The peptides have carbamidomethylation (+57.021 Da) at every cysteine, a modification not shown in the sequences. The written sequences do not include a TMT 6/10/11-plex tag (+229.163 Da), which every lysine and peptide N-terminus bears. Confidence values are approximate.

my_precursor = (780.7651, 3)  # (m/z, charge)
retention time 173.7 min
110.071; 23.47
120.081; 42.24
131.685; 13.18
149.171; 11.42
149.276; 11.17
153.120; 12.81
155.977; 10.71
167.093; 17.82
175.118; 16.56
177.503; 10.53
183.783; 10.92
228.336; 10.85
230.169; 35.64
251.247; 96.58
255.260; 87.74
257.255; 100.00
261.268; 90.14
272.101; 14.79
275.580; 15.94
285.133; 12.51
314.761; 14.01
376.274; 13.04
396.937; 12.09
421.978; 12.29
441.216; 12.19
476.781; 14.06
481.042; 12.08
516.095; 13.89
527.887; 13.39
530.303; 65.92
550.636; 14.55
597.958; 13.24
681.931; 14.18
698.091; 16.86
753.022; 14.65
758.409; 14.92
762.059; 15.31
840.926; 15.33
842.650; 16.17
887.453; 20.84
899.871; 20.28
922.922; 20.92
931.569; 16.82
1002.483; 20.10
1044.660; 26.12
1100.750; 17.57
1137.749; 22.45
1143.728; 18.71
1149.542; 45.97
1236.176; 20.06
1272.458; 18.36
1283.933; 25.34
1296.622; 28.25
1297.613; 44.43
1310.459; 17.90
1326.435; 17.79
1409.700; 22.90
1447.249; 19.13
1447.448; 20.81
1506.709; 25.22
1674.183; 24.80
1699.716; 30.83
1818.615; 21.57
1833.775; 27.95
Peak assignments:
  175.118 y1
  530.303 y6
  758.409 y8
  887.453 y9
  1002.483 y10
  1149.542 y11
  1296.622 y12
  1409.700 y13
  931.569 b4
  1044.660 b5
  120.081 imm. F
  230.169 tag ion
Best hit: KACIIFFDEIDAVGGAR (firm)
Mass error: +0.9 ppm | Backbone bonds with an ion: 8 of 16 | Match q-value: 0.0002 | Species: Mytilus galloprovincialis | Precursor neutral mass: 2339.273 Da

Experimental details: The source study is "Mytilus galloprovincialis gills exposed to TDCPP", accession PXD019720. Sample organism: Mytilus galloprovincialis. Sample details: run type: fraction series; material: gills; mixed conditions: control, solvent control (acetone) and TDCPP 10 µg/L at 7 and 28 days; extract: high pH reversed-phase peptide fraction; fraction: fraction 6. The proteins were cleaved with trypsin. Mass spectrometer: LTQ Orbitrap Elite.